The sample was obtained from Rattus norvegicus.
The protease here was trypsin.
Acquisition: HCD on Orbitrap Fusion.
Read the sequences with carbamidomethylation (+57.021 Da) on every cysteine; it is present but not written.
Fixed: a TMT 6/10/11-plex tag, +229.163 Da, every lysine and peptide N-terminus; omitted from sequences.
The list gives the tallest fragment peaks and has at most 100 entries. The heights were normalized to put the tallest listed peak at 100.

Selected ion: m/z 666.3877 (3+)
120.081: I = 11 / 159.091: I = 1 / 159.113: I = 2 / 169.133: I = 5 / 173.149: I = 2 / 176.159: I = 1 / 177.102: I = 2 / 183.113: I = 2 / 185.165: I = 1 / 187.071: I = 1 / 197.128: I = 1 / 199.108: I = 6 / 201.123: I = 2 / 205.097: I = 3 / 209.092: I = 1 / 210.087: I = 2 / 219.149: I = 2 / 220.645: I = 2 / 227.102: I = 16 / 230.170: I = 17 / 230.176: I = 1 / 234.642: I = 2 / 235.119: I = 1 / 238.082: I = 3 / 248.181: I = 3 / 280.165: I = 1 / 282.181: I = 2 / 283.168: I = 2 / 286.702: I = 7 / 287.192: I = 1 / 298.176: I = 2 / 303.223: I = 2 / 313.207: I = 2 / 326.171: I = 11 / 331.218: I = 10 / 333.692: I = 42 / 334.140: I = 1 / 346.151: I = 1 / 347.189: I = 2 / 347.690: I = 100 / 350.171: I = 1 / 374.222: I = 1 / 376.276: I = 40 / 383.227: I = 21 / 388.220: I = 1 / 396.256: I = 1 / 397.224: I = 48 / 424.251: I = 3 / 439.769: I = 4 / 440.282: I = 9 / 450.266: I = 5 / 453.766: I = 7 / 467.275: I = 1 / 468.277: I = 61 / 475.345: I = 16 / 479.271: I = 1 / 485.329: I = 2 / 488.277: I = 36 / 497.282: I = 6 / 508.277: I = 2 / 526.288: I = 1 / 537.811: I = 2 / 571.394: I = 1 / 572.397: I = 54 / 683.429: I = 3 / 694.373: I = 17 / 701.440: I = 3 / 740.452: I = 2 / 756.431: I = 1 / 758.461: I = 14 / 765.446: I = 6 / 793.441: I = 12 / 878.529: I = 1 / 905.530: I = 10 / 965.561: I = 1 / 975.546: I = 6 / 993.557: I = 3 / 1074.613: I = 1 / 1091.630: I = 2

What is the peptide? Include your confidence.
THPEVISVFGEPVK
Confidence in the match: 99%
Runners-up: none close

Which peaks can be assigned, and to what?
y1 at 376.28, y2 at 475.35, y3 at 572.40, y3^2 at 286.70, y4 at 701.44, y5 at 758.46, y6 at 905.53, y8 at 1091.63, y12^2 at 765.45, b1 at 331.22, b2 at 468.28, b2^2 at 234.64, b3^2 at 283.17, b4 at 694.37, b4^2 at 347.69, b5 at 793.44, b5^2 at 397.22, b6^2 at 453.77, b7 at 993.56, b7^2 at 497.28, y4-H2O at 683.43, y5-H2O at 740.45, y12-H2O^2 at 756.43, b2-H2O at 450.27, b5-H2O^2 at 388.22, b7-H2O at 975.55, b7-H2O^2 at 488.28, b8-H2O at 1074.61, b8-H2O^2 at 537.81, a1 at 303.22, a2 at 440.28, a7 at 965.56, internal PV-CO at 169.13, internal FG-CO at 177.10, internal IS-H2O at 183.11, internal GE at 187.07, internal PV at 197.13, internal PE-CO at 199.11, internal IS at 201.12, internal FG at 205.10, internal PE-H2O at 209.09, internal PE at 227.10, internal HP at 235.12, internal PEV at 326.17, internal FGE at 334.14, internal PEVIS at 526.29, immonium F at 120.08, tag ion at 230.17

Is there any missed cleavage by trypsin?
It has none.

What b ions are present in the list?
b1, b2, b3, b4, b5, b6 and b7.

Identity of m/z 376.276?
Assignment for m/z 376.276: y1, i.e. the last residue (K), charge 1+.

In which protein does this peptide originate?
Mitochondrial import inner membrane translocase subunit Tim21 (Timm21, Q5U2X7), residues 150 to 163.